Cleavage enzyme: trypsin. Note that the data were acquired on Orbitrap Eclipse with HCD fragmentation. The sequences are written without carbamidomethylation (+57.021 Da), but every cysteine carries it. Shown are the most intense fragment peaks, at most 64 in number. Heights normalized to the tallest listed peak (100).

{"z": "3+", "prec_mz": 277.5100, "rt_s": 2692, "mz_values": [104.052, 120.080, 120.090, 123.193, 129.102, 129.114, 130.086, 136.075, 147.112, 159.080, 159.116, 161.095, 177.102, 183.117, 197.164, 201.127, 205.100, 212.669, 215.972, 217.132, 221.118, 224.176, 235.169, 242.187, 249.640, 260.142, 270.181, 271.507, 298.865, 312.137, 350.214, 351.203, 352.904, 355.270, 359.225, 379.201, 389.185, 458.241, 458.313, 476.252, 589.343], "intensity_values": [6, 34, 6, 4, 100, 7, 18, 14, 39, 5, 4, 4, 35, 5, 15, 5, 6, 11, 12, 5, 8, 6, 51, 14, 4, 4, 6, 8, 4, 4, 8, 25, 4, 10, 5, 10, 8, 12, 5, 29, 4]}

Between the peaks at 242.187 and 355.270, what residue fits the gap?
The spacing comes out at 113.083. That corresponds to leucine or isoleucine (L/I), residue mass 113.084.

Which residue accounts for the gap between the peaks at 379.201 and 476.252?
The match is proline (P): gap 97.051, residue mass 97.053.

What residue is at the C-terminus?
Lysine, K.

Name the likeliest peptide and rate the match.
IKIPTMK
Match probability: 99%
Also possible: none found

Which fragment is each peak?
- M immonium, 104.052
- y1-18, 129.102
- y1-17, 130.086
- y1, 147.112
- b2-18, 224.176
- b2, 242.187
- y2-18, 260.142
- prec-18^3, 271.507
- y6-18^2, 350.214
- b3, 355.270
- y6^2, 359.225
- y3, 379.201
- y4-18, 458.241
- y4, 476.252
- y5, 589.343

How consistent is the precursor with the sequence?
By calculation the m/z is 277.5105, which means an error of -1.7 ppm.

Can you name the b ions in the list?
b2 and b3.